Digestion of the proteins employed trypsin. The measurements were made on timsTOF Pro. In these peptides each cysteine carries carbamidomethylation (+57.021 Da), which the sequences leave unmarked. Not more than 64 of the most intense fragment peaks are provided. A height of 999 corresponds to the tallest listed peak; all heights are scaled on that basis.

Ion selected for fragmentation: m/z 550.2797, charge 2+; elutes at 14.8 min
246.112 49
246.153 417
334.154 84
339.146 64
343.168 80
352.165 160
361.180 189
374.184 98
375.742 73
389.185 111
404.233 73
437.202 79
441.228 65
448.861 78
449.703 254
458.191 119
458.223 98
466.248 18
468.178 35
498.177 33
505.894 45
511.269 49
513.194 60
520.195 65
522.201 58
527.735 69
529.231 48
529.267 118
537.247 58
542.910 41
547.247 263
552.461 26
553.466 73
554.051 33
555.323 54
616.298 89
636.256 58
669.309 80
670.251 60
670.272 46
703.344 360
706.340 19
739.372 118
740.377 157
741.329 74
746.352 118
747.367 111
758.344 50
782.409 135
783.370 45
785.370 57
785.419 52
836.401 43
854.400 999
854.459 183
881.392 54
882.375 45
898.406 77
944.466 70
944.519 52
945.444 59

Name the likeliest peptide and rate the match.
{"ALPDRADDAR": "almost certain, 98%"}

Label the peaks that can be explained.
246.15 y2, 361.18 y3, 547.25 y5, 703.34 y6, 458.22 y8++, 739.37 b7, 854.40 b8, 343.17 y3-H2O, 458.19 y4-H2O, 529.23 y5-H2O, 898.41 y8-NH3, 449.70 y8-NH3++, 836.40 b8-H2O

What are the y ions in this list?
y2, y3, y5, y6 and y8.

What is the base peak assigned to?
mz=854.400; ion=b8; description=the first 8 residues (ALPDRADD), charge 1+

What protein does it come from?
N-acyl-D-glucosamine 2-epimerase (CCNA_03732, A0A0H3CCZ1), residues 133 to 142.

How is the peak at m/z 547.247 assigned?
mz=547.247; ion=y5; description=the last 5 residues (ADDAR), charge 1+